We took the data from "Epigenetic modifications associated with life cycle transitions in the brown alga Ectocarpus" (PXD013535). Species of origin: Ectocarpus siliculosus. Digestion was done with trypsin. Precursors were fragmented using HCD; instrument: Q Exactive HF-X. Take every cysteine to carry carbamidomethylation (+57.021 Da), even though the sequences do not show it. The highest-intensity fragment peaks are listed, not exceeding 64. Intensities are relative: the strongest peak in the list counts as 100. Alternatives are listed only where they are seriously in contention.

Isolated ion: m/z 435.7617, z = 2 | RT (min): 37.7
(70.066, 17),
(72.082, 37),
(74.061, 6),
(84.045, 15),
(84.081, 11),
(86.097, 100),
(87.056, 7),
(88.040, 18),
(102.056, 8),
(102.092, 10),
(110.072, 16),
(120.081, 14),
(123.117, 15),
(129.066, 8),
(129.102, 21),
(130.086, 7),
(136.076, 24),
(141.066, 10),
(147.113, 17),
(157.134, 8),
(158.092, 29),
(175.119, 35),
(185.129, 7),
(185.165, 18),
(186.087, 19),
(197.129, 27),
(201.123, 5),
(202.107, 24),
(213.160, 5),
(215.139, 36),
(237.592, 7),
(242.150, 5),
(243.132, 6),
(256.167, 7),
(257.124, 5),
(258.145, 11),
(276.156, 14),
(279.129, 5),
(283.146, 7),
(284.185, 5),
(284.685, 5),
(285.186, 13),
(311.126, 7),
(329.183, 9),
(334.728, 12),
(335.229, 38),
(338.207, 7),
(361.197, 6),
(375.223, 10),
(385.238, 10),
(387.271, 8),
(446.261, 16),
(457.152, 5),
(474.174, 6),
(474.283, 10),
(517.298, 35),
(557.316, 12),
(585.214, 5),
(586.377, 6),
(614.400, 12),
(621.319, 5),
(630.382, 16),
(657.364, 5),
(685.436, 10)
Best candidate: NAANIVLR (confidence 90%)
Formula: C37H67N13O11
Precursor error: +0.6 ppm
Matched intensity: 29%
Source protein: Calcium-dependent protein kinase 2 (PfCDPK2) (CDPK1, D8LG93)
Species: Ectocarpus siliculosus
Measured neutral mass: 869.509 Da
Identified fragments: 175.12 -> y1; 387.27 -> y3; 614.40 -> y5; 685.44 -> y6; 186.09 -> b2; 257.12 -> b3; 87.06 -> a1; 158.09 -> a2; 72.08 -> immonium V; 86.10 -> immonium L/I